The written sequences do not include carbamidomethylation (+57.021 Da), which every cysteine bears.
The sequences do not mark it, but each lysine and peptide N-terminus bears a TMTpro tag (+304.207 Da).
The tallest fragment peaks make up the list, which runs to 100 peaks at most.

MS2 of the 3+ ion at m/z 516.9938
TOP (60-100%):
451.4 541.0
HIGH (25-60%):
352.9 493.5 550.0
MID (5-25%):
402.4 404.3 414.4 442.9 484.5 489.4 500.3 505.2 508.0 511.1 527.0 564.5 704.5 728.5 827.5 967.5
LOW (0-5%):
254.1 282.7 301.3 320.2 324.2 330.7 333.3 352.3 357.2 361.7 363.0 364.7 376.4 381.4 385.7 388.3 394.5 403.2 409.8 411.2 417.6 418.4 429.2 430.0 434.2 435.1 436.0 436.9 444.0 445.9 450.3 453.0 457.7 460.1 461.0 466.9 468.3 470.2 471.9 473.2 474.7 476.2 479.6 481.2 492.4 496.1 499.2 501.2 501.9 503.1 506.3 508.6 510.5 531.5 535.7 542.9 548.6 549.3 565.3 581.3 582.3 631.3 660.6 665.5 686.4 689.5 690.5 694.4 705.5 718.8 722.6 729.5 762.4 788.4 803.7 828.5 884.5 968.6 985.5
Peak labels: {"451.4": "y1 +K", "564.5": "y2 +L", "665.5": "y3 +T", "722.6": "y4 +G", "581.3": "b2 +YI", "728.5": "b3 +F", "827.5": "b4 +V", "414.4": "b4(2+)", "884.5": "b5 +G", "442.9": "b5(2+)", "985.5": "b6 +T", "493.5": "b6(2+)", "550.0": "b7(2+) +L", "704.5": "y4-18", "352.9": "y4-18(2+)", "402.4": "y5-18(2+)", "484.5": "b6-18(2+)", "541.0": "b7-18(2+)", "511.1": "parent-18(3+)", "565.3": "y2 13C", "705.5": "y4-18 13C", "729.5": "b3 13C", "828.5": "b4 13C"}
Peptide call: YIFVGTLK (prob. 0.99)
Modified residues: only the fixed ones
Molecular formula: C63[13C]14H123N11[15N]4O17
Bonds covered: 6 of 7
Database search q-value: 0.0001
Species: Mus musculus
Stretches of unproven order: Y1-I2

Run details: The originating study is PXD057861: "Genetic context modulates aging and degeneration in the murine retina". The sample was taken from Mus musculus. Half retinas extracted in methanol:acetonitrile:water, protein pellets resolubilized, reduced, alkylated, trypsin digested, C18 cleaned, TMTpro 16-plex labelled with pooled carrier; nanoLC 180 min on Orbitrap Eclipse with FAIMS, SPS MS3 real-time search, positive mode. Sample conditions: material: retina; mixed conditions: nine mouse strains at 4, 12 and 18 months, both sexes, plus pooled carrier channel. Protease used: trypsin. Mass spectrometer: Orbitrap Eclipse. Fragmentation method: CID. The fragment scans are low resolution (about ±0.5 m/z).